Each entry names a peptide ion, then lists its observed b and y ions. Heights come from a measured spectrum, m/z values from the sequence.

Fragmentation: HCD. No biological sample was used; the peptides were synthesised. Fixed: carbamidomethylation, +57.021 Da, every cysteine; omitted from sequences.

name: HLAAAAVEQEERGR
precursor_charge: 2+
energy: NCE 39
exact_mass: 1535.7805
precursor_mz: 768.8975
productMz: [175.119, 232.140, 251.150, 322.187, 388.242, 393.224, 464.262, 517.284, 535.299, 537.270, 572.789, 608.307, 634.367, 643.826, 646.327, 700.368, 763.410, 774.385, 903.428, 1002.496, 1020.511, 1073.533, 1144.571, 1149.553, 1215.608, 1286.645, 1399.729]
i: [10, 12, 100, 23, 12, 17, 12, 9, 11, 2, 3, 4, 4, 16, 2, 16, 2, 7, 5, 6, 2, 9, 7, 1, 8, 23, 5]
assignment: ["y1", "y2", "b2", "b3", "y3", "b4", "b5", "y4", "b6", "y9^2+", "y10^2+", "y11^2+", "b7", "y12^2+", "y5", "y13^2+", "b8", "y6", "y7", "y8", "b10", "y9", "y10", "b11", "y11", "y12", "y13"]

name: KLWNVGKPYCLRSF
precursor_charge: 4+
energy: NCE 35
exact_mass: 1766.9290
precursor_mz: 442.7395
productMz: [166.086, 214.636, 242.186, 253.118, 276.169, 409.219, 428.266, 471.729, 522.303, 535.776, 542.309, 543.808, 564.287, 613.821, 641.377, 682.334, 845.397, 942.450]
i: [100, 3, 16, 9, 3, 36, 12, 49, 51, 7, 18, 9, 16, 16, 5, 34, 23, 68]
assignment: ["y1", "b3^2+", "b2", "y2", "b7^3+", "y3", "b3", "y7^2+", "y4", "y8^2+", "b4", "b9^2+", "y9^2+", "y10^2+", "b5", "y5", "y6", "y7"]

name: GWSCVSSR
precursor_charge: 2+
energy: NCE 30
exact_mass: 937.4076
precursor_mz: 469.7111
productMz: [175.119, 244.108, 262.151, 304.645, 331.140, 348.161, 349.183, 448.251, 608.282, 695.314]
i: [3, 27, 5, 2, 2, 1, 17, 18, 22, 100]
assignment: ["y1", "b2", "y2", "y5^2+", "b3", "y6^2+", "y3", "y4", "y5", "y6"]

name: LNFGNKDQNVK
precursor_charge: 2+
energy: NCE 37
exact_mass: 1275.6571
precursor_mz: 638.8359
productMz: [147.113, 228.134, 246.181, 360.224, 366.206, 375.203, 423.227, 432.224, 451.738, 488.283, 525.272, 582.294, 603.310, 731.405, 789.389, 845.448, 902.469, 917.448, 1031.490, 1049.537, 1163.580]
i: [59, 100, 22, 15, 4, 3, 4, 4, 17, 24, 39, 14, 40, 21, 11, 12, 60, 4, 8, 28, 6]
assignment: ["y1", "b2", "y2", "y3", "y6^2+", "b3", "y7^2+", "b4", "y8^2+", "y4", "y9^2+", "y10^2+", "y5", "y6", "b7", "y7", "y8", "b8", "b9", "y9", "y10"]

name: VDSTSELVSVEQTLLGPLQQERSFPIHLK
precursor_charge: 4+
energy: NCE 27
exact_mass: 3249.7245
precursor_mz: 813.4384
productMz: [147.113, 215.103, 260.197, 302.135, 397.256, 403.182, 531.635, 550.642, 588.337, 607.393, 619.257, 626.032, 627.851, 691.881, 702.400, 732.341, 796.949, 807.448, 825.460, 831.409, 840.471, 882.002, 918.441, 938.544, 989.068, 1017.510, 1053.097, 1117.618, 1146.552, 1210.668, 1375.659]
i: [2, 9, 2, 2, 2, 1, 6, 3, 4, 2, 4, 1, 1, 4, 2, 9, 35, 6, 100, 14, 1, 63, 1, 13, 11, 2, 4, 3, 2, 2, 2]
assignment: ["y1", "b2", "y2", "b3", "y3", "b4", "y13^3+", "y14^3+", "y15^3+", "y5", "b6", "y16^3+", "y10^2+", "y11^2+", "y18^3+", "b7", "y13^2+", "y21^3+", "y14^2+", "b8", "y22^3+", "y15^2+", "b9", "y16^2+", "y17^2+", "b10", "y18^2+", "y19^2+", "b11", "y21^2+", "b13"]